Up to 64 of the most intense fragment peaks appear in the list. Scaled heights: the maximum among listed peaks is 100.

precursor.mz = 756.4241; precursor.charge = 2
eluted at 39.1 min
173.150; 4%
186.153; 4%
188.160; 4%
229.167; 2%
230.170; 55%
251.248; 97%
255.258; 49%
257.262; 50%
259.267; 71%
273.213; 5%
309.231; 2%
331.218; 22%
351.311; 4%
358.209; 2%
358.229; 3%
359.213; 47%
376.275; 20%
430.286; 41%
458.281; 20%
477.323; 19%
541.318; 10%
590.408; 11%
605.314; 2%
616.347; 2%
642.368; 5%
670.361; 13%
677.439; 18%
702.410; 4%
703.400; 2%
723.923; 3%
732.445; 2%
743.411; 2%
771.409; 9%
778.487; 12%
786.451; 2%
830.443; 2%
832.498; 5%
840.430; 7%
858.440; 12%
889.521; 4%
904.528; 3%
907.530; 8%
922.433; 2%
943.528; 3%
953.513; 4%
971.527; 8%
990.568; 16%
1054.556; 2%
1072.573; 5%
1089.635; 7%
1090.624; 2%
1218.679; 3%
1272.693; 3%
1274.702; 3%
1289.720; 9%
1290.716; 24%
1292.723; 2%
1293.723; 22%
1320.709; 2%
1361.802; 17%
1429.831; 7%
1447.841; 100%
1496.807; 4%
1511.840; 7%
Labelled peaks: 376.275 = y1 +K[TMT6plex]; 477.323 = y2 +T; 590.408 = y3 +L; 677.439 = y4 +S; 778.487 = y5 +T; 907.530 = y6 +E; 1054.556 = y7 +M[Oxidation]; 359.213 = b1 +[TMT6plex]-E; 458.281 = b2 +V; 605.314 = b3 +M[Oxidation]; 922.433 = b6 +ETS; 889.521 = y6-H2O; 990.568 = y7-CH4SO; 1089.635 = y8-CH4SO; 541.318 = b3-CH4SO; 670.361 = b4-CH4SO; 771.409 = b5-CH4SO; 858.440 = b6-CH4SO; 971.527 = b7-CH4SO; 1072.573 = b8-CH4SO; 331.218 = a1; 430.286 = a2; 1511.840 = precursor; 230.170 = whole tag
ID: [TMT6plex]-EVM[Oxidation]ETSLTK[TMT6plex]
Chance of being right: 99%
Other possibilities: none
Modified residues: a TMT 6/10/11-plex tag on the N-terminus, oxidation on M3 and a TMT 6/10/11-plex tag on K9
Formula: C59[13C]8H116N12[15N]2O22S
Monoisotopic mass: 1510.8318 Da
Order taken from the database: none

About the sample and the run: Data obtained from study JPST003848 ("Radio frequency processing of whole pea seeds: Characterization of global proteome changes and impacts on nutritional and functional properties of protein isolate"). Taxonomy: Lathyrus oleraceus subsp. oleraceus. The sample: material: seed protein isolate. Proteins were digested with trypsin. Instrument for these spectra: Q Exactive.